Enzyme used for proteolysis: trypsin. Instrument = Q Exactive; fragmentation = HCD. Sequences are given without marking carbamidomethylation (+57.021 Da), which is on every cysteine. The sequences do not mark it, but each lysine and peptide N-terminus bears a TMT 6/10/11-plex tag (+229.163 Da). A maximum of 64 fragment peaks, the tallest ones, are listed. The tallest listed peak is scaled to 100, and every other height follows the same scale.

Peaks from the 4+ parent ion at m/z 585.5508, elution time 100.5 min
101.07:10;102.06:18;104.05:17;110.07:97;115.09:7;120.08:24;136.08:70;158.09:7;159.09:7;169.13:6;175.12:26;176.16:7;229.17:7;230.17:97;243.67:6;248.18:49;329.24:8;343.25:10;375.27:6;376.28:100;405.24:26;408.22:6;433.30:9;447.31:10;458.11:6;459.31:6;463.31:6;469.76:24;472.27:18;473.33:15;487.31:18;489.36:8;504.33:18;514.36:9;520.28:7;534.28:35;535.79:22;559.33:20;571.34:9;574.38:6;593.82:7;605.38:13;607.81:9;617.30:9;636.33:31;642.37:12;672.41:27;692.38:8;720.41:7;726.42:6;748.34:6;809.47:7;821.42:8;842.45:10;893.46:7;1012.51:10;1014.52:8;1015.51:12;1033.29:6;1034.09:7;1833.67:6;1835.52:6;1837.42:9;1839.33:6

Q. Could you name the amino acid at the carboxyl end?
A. Lysine (K).

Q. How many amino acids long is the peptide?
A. Its length is 16 residues.

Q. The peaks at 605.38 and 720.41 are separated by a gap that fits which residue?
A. That is a gap of 115.03, so it matches aspartate (D) (residue mass 115.03).

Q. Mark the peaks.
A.
mz,ion
101.07,imm Q
102.06,imm E
110.07,imm H
120.08,imm F
136.08,imm Y
230.17,cleaved tag
376.28,y_1
405.24,b_5^2+
469.76,b_6^2+
487.31,y_2-17
504.33,y_2
534.28,b_7^2+
559.33,b_3
605.38,y_3
607.81,b_8^2+
636.33,b_9^2+
672.41,b_4
720.41,y_4
809.47,b_5

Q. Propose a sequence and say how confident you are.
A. SLELHEEFGYNADTQK (99%)

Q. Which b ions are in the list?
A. b3, b4, b5, b6, b7, b8 and b9.

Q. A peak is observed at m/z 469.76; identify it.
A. Peak m/z 469.76 -> b_6^2+: the first 6 residues (SLELHE), charge 2+.